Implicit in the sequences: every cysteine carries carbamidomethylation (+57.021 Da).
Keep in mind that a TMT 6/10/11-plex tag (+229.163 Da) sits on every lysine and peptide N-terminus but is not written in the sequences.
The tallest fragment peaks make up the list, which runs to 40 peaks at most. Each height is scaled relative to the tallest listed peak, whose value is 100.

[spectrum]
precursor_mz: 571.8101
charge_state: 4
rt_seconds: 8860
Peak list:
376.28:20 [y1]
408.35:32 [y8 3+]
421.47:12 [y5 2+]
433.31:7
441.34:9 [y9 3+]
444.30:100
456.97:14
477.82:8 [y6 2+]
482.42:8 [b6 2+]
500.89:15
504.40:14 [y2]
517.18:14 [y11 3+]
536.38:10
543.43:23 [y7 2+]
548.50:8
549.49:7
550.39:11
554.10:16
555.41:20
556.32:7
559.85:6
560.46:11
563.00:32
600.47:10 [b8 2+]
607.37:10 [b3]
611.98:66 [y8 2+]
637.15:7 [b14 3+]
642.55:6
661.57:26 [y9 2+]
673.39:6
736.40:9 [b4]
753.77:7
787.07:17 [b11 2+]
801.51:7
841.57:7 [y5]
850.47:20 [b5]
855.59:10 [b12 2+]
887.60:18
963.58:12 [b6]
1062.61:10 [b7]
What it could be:
- VYN(+0.98)ENLVHMIEHAQK, probability 95%
PTMs: deamidation on N3
Elemental formula: C96[13C]8H164N24[15N]2O29S
Precursor mass error: +1.1 ppm
Bonds covered: 12 of 14
Source protein: Pre-mRNA-splicing factor SPF27 (BCAS2, O75934)
Protein positions: 137-151
Protein's organism: Homo sapiens
Residues the ladder does not order: V1-N3

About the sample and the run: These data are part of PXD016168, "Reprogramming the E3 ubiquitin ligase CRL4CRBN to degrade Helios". The biological source of the sample is Homo sapiens. The sample: run type: fraction series; strain: Jurkat; material: cells; health: T-cell acute lymphoblastic leukemia cell line; time: 4 hours; tmt channels: vehicle (DMSO) x3, ALV1 1 µM, ALV2 1 µM; fraction: 13. Protein digestion was performed with trypsin. The fragmentation method was CID, and the measurements were made on Orbitrap Fusion Lumos. Low-resolution MS/MS; allow 0.5 m/z on fragment masses.